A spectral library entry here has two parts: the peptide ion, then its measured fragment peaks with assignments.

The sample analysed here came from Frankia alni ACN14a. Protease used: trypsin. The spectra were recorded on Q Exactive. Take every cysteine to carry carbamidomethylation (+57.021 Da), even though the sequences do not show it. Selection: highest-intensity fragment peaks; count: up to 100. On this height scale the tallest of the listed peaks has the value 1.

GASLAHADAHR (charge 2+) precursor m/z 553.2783
86.098: 0.23 = imm L/I
110.072: 0.29 = imm H
129.066: 0.15 = b2
129.103: 0.15
175.120: 0.58 = y1
216.099: 0.68 = b3
216.646: 0.46
298.143: 0.22
298.193: 0.16
311.171: 0.22 = b4-18
353.674: 0.77 = y6^2
383.216: 0.63 = y3
425.224: 0.17
489.249: 0.25 = y9^2
569.279: 0.84 = y5
706.338: 1.00 = y6
777.378: 0.73 = y7
Confidence: secure

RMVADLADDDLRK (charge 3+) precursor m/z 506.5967
110.072: 0.03
113.071: 0.01
115.087: 0.01
120.081: 0.12
129.103: 0.07 = y1-18
130.086: 0.01 = y1-17
131.082: 0.04
136.076: 0.01
141.066: 0.04
147.113: 0.04 = y1
157.097: 0.03
157.133: 0.01 = internal LA-28
159.077: 0.07
175.119: 0.10
185.129: 0.03 = internal LA
187.072: 0.08 = internal AD
199.181: 0.24
201.124: 0.02 = internal DL-28
205.101: 0.03
208.653: 0.02 = y3^2
215.723: 0.02
217.134: 0.03
224.102: 0.01
227.175: 0.06
229.119: 0.01 = internal DL
229.632: 0.01 = b4^2
231.061: 0.01 = internal DD
233.096: 0.01
242.113: 0.06
253.165: 0.01
266.164: 0.04 = y4^2
288.203: 0.08
300.155: 0.02 = internal ADL
303.213: 0.03 = y2
320.683: 0.01
323.679: 0.07 = y5^2
338.183: 0.01
377.688: 0.01
381.193: 0.08 = y6^2
384.187: 0.01
386.214: 0.02
387.220: 0.08 = b3
397.678: 0.02
401.214: 0.03
401.985: 0.01
405.704: 0.01
413.708: 0.06
416.298: 0.24 = y3
416.711: 0.08 = y7^2
419.200: 0.02
419.997: 0.04
420.992: 0.03
430.257: 0.01 = a4
437.250: 0.06
442.686: 0.04
448.253: 0.04
457.232: 0.02
458.253: 0.08 = b4
460.719: 0.04
473.258: 0.01 = y8^2
489.229: 0.02
497.735: 0.03
501.296: 0.02
502.264: 0.04
518.257: 0.03
531.325: 0.09 = y4
542.305: 0.03
543.309: 0.03
547.322: 0.02
552.277: 0.09
556.254: 0.02 = b5-17
573.281: 1.00 = b5
582.288: 0.03
601.329: 0.07
615.270: 0.03
623.315: 0.22
628.354: 0.01
633.281: 0.08
634.367: 0.04
646.353: 0.15 = y5
658.369: 0.01 = a6
686.366: 0.38 = b6
704.322: 0.04
721.384: 0.08
729.381: 0.03
743.370: 0.06 = y6-18
744.363: 0.04
754.359: 0.12
757.401: 0.06 = b7
761.379: 0.39 = y6
787.395: 0.50
814.402: 0.03 = y7-18
826.407: 0.02
832.416: 0.21 = y7
855.403: 0.08 = b8-17
872.435: 0.02 = b8
900.483: 0.06
Confidence: secure

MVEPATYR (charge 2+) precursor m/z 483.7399
70.066: 0.15 = imm P
71.061: 0.01
72.082: 0.15 = imm V
74.061: 0.04 = imm T
84.045: 0.02 = imm E-18
84.082: 0.08
86.097: 0.20
101.072: 0.01
102.055: 0.06 = imm E
104.053: 0.23 = imm M
110.072: 0.06
112.087: 0.03 = imm R-17
120.081: 0.06
127.087: 0.02
129.103: 0.13
130.087: 0.03
136.076: 0.07 = imm Y
138.056: 0.02
141.102: 0.03 = internal PA-28
143.119: 0.01
145.098: 0.05 = internal AT-28
147.114: 0.04
155.082: 0.04 = internal AT-18
155.118: 0.01
158.101: 0.22
168.065: 0.01
169.098: 0.05 = internal PA
169.134: 0.01
171.113: 0.01
173.076: 0.02
173.093: 0.03 = internal AT
175.119: 0.22 = y1
181.097: 0.03
185.166: 0.07
186.124: 0.01
187.144: 0.02
197.129: 0.01
201.069: 0.01
201.123: 0.04 = internal VE-28
203.122: 1.00 = a2
209.092: 0.07
213.160: 0.03
215.140: 0.01
221.128: 0.03
229.119: 0.05 = internal VE
231.117: 0.35 = b2
246.155: 0.01
270.144: 0.01 = internal PAT
272.172: 0.05
274.187: 0.01
304.164: 0.15 = y5^2
321.156: 0.01 = y2-17
338.182: 0.09 = y2
350.675: 0.01
360.162: 0.04 = b3
363.166: 0.01
381.178: 0.01
398.718: 0.03
403.233: 0.01
422.204: 0.01 = y3-17
432.256: 0.03
439.232: 0.08 = y3
510.268: 0.11 = y4
526.783: 0.03
531.329: 0.04
551.302: 0.01
573.312: 0.01
589.305: 0.01 = y5-18
590.293: 0.04 = y5-17
607.321: 0.71 = y5
608.817: 0.03
609.321: 0.06
637.835: 0.03
639.321: 0.01
699.379: 0.01
718.351: 0.09 = y6-18
736.364: 0.31 = y6
835.427: 0.05 = y7
Confidence: secure

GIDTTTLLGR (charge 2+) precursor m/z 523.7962
74.061: 0.01 = imm T
75.056: 0.03
84.045: 0.03
86.097: 0.42 = imm L/I
89.072: 0.08
101.072: 0.02
102.055: 0.02
110.072: 0.07
112.087: 0.02 = imm R-17
116.071: 0.23
120.081: 0.06
136.076: 0.03
143.118: 1.00 = a2
155.082: 0.01
157.134: 0.03
158.093: 0.03 = y1-17
166.050: 0.02
171.113: 0.28 = b2
173.129: 0.01
175.120: 0.14 = y1
183.076: 0.05
185.092: 0.04
185.129: 0.02
185.165: 0.02
187.144: 0.15 = internal TL-28
189.088: 0.05 = internal DT-28
199.072: 0.02 = internal DT-18
199.144: 0.02
199.180: 0.01
200.103: 0.08
201.124: 0.02 = internal ID-28
213.087: 0.08
215.115: 0.02 = y2-17
215.140: 0.07 = internal TL
217.082: 0.08 = internal DT
229.119: 0.03 = internal ID
232.141: 0.11 = y2
233.165: 0.01
276.167: 0.04
286.140: 0.09 = b3
298.176: 0.02
300.119: 0.03
312.696: 0.01
326.173: 0.02
328.198: 0.01 = y3-17
343.210: 0.02
345.224: 0.10 = y3
363.219: 0.04
369.175: 0.02 = b4-18
387.190: 0.03 = b4
401.167: 0.02
405.209: 0.03
420.734: 0.02
429.738: 0.02 = y8-18^2
450.242: 0.01
456.224: 0.02
456.723: 0.03
458.309: 0.10 = y4
470.230: 0.02 = b5-18
475.236: 0.02
476.248: 0.05
505.785: 0.02
510.288: 0.02
513.738: 0.02
514.242: 0.04
514.792: 0.01 = prec-18^2
559.358: 0.21 = y5
570.275: 0.04
570.781: 0.08
572.310: 0.04
601.369: 0.02
603.320: 0.04
613.324: 0.02
625.798: 0.03
626.296: 0.06
628.851: 0.07
646.351: 0.02
652.815: 0.01
653.836: 0.02
660.405: 0.21 = y6
667.839: 0.04
670.326: 0.02
671.345: 0.01
678.389: 0.11
717.421: 0.01
761.452: 0.18 = y7
840.464: 0.02
858.468: 0.09 = y8-18
859.461: 0.04 = y8-17
876.479: 0.43 = y8
882.510: 0.01
Confidence: secure

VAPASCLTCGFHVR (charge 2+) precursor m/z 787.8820
110.071: 0.06 = imm H
113.070: 0.02
115.086: 0.02
120.080: 0.01 = imm F
129.102: 0.02
136.075: 0.02
141.102: 0.24 = internal AP-28
143.118: 0.14 = a2
147.111: 0.02
155.081: 0.01
158.092: 0.02 = y1-17
159.076: 0.02 = internal AS
169.097: 0.35 = internal AP
171.113: 0.10 = b2
173.091: 0.02
173.127: 0.03
175.119: 0.35 = y1
186.122: 0.02
201.121: 0.03
210.025: 0.02
215.443: 0.02
226.117: 0.02
238.117: 0.06 = internal PAS-18
240.132: 0.08 = internal APA
241.995: 0.03
248.067: 0.06
256.128: 0.20 = internal PAS
268.163: 0.07 = b3
270.141: 0.02
274.188: 0.12 = y2
301.093: 0.02
302.960: 0.04
325.148: 0.02
351.203: 0.02
388.159: 0.02
398.145: 0.05
411.246: 0.14 = y3
416.159: 0.09 = internal PASC
438.231: 0.02
444.289: 0.02
462.206: 0.02
501.250: 0.04
516.307: 0.08
529.240: 0.07 = internal PASCL
558.311: 0.03 = y4
575.263: 0.03 = y9^2
609.769: 0.06
612.274: 0.02
615.338: 0.18 = y5
616.331: 0.07
618.785: 0.15 = y10^2
645.290: 0.03
651.336: 0.03
654.290: 0.06
693.822: 0.17 = y12-18^2
694.323: 0.18 = y12-18^2+i
694.546: 0.02
694.812: 0.08
702.828: 1.00 = y12^2
738.344: 0.10 = y13^2
742.373: 0.02
760.365: 0.02
770.404: 0.05
771.389: 0.02
775.367: 0.26 = y6
777.359: 0.02
855.961: 0.03
876.413: 0.55 = y7
922.436: 0.05
924.429: 0.02
958.412: 0.02
989.496: 0.25 = y8
1105.540: 0.02
1131.470: 0.03
1149.532: 0.23 = y9
1151.513: 0.06
1218.550: 0.05 = y10-18
1219.521: 0.03
1230.518: 0.03
1236.561: 0.43 = y10
1307.588: 0.15 = y11
1308.614: 0.10
1309.580: 0.02
1404.651: 0.16 = y12
Confidence: secure

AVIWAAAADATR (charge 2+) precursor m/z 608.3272
84.081: 0.05
86.097: 1.00 = imm L/I
110.072: 0.11
112.087: 0.03 = imm R-17
115.087: 0.03 = internal AA-28
120.081: 0.11
129.103: 0.11
130.065: 0.09
130.086: 0.02
132.081: 0.03
136.076: 0.11
141.102: 0.20
143.082: 0.05 = internal AA
143.118: 0.41 = a2
147.113: 0.04
157.134: 0.10
158.093: 0.04 = y1-17
159.092: 0.38 = imm W
169.097: 0.05
170.060: 0.04
171.113: 0.60 = b2
171.149: 0.06
173.129: 0.05
175.119: 0.25 = y1
185.128: 0.05
185.165: 0.31 = internal VI-28
187.086: 0.04
187.144: 0.07
197.128: 0.03
199.144: 0.03
201.124: 0.06
213.160: 0.33 = internal VI
214.118: 0.04 = internal AAA
215.139: 0.03
218.149: 0.04
230.131: 0.06 = internal WA-28
239.094: 0.02
239.175: 0.07
241.096: 0.03
242.149: 0.04
246.156: 0.09
254.151: 0.05
258.125: 0.10 = internal WA
259.139: 0.03 = y2-17
265.118: 0.03
272.177: 0.14 = internal IW-28
276.166: 0.04 = y2
284.197: 0.22 = b3
288.202: 0.02
293.113: 0.04
300.171: 0.18 = internal IW
303.214: 0.03
312.169: 0.03
312.228: 0.04
329.159: 0.10 = internal WAA
347.204: 0.31 = y3
355.234: 0.04
357.189: 0.03
371.207: 0.08 = internal IWA
400.188: 0.03
425.255: 0.02
428.230: 0.04
432.220: 0.07
458.219: 0.07 = y9-17^2
458.308: 0.04
462.230: 0.10 = y4
470.276: 0.11 = b4
514.296: 0.03
531.289: 0.07
533.267: 0.18 = y5
539.264: 0.03
541.316: 0.06 = b5
542.302: 0.03
551.291: 0.03
560.335: 0.02
573.335: 0.04
604.306: 0.35 = y6
630.363: 0.05
631.345: 0.03
645.333: 0.03
652.348: 0.04
675.343: 0.74 = y7
688.363: 0.04
689.365: 0.04
701.380: 0.04
746.380: 0.99 = y8
751.409: 0.03
798.441: 0.04
803.393: 0.09
804.394: 0.14
881.458: 0.03
902.459: 0.07
903.460: 0.16
915.448: 0.06
916.466: 0.03
932.459: 0.69 = y9
1001.522: 0.04
1002.530: 0.18
1044.520: 0.05
1045.543: 0.14 = y10
Confidence: secure